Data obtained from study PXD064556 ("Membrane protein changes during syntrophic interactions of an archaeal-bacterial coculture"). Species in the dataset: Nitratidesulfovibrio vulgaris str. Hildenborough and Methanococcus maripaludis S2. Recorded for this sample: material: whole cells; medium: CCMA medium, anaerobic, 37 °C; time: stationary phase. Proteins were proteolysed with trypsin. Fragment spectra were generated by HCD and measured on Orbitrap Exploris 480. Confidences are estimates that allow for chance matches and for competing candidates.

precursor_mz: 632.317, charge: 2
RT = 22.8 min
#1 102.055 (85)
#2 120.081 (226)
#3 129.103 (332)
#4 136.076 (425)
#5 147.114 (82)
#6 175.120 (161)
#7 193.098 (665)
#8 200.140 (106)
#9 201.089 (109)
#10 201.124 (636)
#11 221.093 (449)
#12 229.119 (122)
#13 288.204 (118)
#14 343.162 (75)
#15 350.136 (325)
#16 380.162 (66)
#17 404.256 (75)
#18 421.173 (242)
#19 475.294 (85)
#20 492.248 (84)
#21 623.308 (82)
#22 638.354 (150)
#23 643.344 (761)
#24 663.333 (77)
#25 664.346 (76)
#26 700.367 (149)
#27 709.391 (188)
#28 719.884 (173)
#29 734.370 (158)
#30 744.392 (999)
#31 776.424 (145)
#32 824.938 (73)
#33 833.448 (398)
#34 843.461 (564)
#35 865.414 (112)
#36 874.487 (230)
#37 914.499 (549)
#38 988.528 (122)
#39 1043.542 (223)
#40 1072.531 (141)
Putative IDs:
- GYEAVTPEELR: high
Modified residues: none
Formula: C55H86N14O20
Calculated monoisotopic mass: 1262.6143 Da
Matched intensity: 65%
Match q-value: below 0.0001
Source protein: VacJ lipoprotein, putative (DVU_1242, Q72CP1)
Position in protein: 103-113
Protein's organism: Nitratidesulfovibrio vulgaris
Neutral mass: 1262.619 Da
Ion assignments:
- imm E, 102.055
- imm Y, 136.076
- y1, 175.120
- a2, 193.098
- internal-EA, 201.089
- internal-VT, 201.124
- b2, 221.093
- y2, 288.204
- b3, 350.136
- b4, 421.173
- precursor-H2O++, 623.308
- y5, 643.344
- y6, 744.392
- y7, 843.461
- y8, 914.499
- y9, 1043.542
Looks chimeric with: DLNLTRTEEIAYAKEK, charge 3, m/z 632.01; its peaks: y1 147.114, b2 229.119, b3 343.162, y5 638.354, y6 709.391, b9 1072.531